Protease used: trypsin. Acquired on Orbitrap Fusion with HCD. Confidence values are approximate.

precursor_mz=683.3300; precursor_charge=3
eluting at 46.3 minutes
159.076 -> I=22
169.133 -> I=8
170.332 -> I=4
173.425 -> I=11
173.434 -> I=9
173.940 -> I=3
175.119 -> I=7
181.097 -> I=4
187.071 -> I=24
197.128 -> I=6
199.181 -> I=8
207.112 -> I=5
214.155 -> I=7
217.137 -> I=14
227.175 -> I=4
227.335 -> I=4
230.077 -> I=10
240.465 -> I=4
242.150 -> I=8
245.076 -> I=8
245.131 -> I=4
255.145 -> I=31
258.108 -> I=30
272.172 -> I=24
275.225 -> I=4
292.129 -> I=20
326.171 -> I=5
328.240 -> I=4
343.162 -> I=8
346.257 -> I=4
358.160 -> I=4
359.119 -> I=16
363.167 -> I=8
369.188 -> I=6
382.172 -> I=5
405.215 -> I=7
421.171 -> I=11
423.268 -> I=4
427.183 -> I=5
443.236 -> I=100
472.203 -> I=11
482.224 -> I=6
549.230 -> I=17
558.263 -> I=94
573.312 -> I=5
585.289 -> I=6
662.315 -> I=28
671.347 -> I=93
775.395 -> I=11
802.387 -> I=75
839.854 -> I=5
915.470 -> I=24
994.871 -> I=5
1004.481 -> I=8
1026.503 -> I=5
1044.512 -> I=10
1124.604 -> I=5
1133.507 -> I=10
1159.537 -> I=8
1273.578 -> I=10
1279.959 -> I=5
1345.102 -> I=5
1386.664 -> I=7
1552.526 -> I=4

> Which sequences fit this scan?
* DAAYQIINDELMLDGNPR - 0.99

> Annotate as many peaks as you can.
a(2) = 159.08 | y(1) = 175.12 | b(2) = 187.07 | int II-CO = 199.18 | int QI-CO = 214.16 | int LM-CO = 217.14 | int II = 227.18 | int ND = 230.08 | int QI = 242.15 | int DE = 245.08 | int LM = 245.13 | y(2)-NH3 = 255.15 | b(3) = 258.11 | y(2) = 272.17 | int YQ = 292.13 | int IND = 343.16 | int DEL = 358.16 | int NDE = 359.12 | int AYQ = 363.17 | y(3)-NH3 = 369.19 | int YQI = 405.22 | b(4) = 421.17 | y(4) = 443.24 | int INDE = 472.20 | b(5) = 549.23 | y(5) = 558.26 | b(6) = 662.32 | y(6) = 671.35 | b(7) = 775.40 | y(7) = 802.39 | y(8) = 915.47 | y(9)-H2O = 1026.50 | y(9) = 1044.51 | b(10) = 1133.51 | y(10) = 1159.54 | y(11) = 1273.58 | y(12) = 1386.66